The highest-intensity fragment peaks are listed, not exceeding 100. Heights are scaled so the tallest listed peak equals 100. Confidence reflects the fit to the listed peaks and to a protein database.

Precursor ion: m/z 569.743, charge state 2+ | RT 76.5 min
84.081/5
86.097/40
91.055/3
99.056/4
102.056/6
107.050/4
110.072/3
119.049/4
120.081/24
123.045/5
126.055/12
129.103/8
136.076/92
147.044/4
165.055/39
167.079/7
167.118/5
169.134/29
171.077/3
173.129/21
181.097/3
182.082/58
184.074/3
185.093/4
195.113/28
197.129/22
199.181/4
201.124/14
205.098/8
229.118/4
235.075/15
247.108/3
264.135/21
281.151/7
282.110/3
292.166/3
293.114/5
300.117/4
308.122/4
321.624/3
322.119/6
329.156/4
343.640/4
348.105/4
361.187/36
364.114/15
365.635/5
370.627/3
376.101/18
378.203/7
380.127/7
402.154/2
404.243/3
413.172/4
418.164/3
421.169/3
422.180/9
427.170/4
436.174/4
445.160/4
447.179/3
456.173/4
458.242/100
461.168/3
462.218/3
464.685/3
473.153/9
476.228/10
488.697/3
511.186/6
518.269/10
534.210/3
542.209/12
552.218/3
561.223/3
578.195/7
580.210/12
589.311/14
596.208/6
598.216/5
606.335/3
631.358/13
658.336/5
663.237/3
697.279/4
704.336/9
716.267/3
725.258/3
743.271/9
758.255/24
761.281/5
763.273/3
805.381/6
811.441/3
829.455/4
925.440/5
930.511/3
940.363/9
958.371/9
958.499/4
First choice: M[Oxidation]SEFSYPVY
P(correct): 99%
Other possibilities: none in contention
Mods: oxidation on M1 | Chemical formula: C53H71N9O17S | Theoretical neutral mass: 1137.4689 Da | Matched intensity: 27% | Bonds covered: 7 of 8 | Protein: RCC1 and BTB domain-containing protein 2 (RCBTB2, O95199) | Order not shown by the fragments: M1-S2
Fragment annotation: {"imm Y": 136.076, "y1": 182.082, "imm F": 120.081, "b2": 235.075, "b3": 364.114, "b5-H2O": 580.210, "b6-H2O": 743.271, "y2": 281.151, "y3": 378.203, "b4": 511.186, "imm E": 102.056, "b5": 598.216, "b6": 761.281, "b3-CH4SO": 300.117, "b6-CH4SO": 697.279, "b2-CH4SO": 171.077, "precursor-NH3++": 561.223}

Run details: The sample comes from Homo sapiens. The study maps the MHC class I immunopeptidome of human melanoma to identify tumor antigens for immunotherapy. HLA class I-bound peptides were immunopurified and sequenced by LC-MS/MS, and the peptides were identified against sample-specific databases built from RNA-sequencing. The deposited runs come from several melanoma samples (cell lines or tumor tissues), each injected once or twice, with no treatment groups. Recorded for this sample: extract: MHC class I immunoprecipitated peptides. These peptides were analyzed without prior protease digestion. These spectra were measured on orbitrap.